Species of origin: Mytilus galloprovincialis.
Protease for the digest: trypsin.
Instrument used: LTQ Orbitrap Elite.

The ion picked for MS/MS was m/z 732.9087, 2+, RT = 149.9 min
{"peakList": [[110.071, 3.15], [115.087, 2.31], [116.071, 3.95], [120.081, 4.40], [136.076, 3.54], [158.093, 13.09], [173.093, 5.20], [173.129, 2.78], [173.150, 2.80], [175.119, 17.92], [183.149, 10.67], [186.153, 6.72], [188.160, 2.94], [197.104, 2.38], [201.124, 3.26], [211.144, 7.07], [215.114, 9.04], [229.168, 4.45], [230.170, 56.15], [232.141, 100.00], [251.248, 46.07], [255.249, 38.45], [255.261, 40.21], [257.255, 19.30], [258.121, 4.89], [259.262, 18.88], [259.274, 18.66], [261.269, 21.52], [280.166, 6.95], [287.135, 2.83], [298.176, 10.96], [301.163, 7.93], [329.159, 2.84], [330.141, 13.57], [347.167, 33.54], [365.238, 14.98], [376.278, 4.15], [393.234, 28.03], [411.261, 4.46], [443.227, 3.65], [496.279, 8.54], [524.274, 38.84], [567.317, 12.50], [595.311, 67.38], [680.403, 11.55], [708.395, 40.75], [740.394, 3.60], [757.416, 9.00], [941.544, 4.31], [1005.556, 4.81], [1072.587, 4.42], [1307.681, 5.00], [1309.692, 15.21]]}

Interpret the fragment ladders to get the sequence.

Precursor record: m/z 732.9087 | charge 2+ | neutral mass 1463.803 Da.

The y series goes from the C-terminus, and its starting value is water plus a proton (19.018):
y1 175.119: +156.101 = R
y2 232.141: +57.022 = G
y3 347.167: +115.026 = perhaps D
y? 757.416: +410.249 = an unassigned stretch
y? 941.544: +184.128 = maybe A + L/I; order not shown
y? 1072.587: +131.043 = M
Between the last y ion and the whole peptide (MH+): 392.22 = Y with the terminal +229.16

Take a proton (1.007) as the start and read the b series from the N-terminus:
b1 393.234: +392.227 = Y with the terminal +229.16
b2 524.274: +131.040 = M
b3 595.311: +71.037 = A
b4 708.395: +113.084 = L/I
b? 1005.556: +297.161 = an unassigned stretch

Across the two ladders, b 1005.556 to the complement of y 347.167: 113.09 = L/I

Partial sequence: (+229.16)-YMAL<gap 297.161>L<gap 115.026>GR. I and L are not distinguished.

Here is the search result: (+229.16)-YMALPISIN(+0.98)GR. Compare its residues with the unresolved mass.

297.161 Da is PIS, whose residues add up to 297.169.
115.026 Da is N(+0.98), whose residues add up to 115.027.
The peptide's calculated mass is 1463.801 Da.

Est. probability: 99%
Assignments:
Imm-Y: 136.076
y1-NH3+: 158.093
internal-IS-CO: 173.129
y1+: 175.119
internal-LP-CO: 183.149
internal-IS: 201.124
internal-LP: 211.144
y2-NH3+: 215.114
tag ion: 230.170
y2+: 232.141
internal-PIS-H2O: 280.166
internal-PIS: 298.176
y3-H2O+: 329.159
y3-NH3+: 330.141
y3+: 347.167
a1+: 365.238
b1+: 393.234
internal-LPIS: 411.261
y4-NH3+: 443.227
a2+: 496.279
b2+: 524.274
a3+: 567.317
b3+: 595.311
a4+: 680.403
b4+: 708.395
y7-NH3+: 740.394
y7+: 757.416
y9+: 941.544
b7+: 1005.556
y10+: 1072.587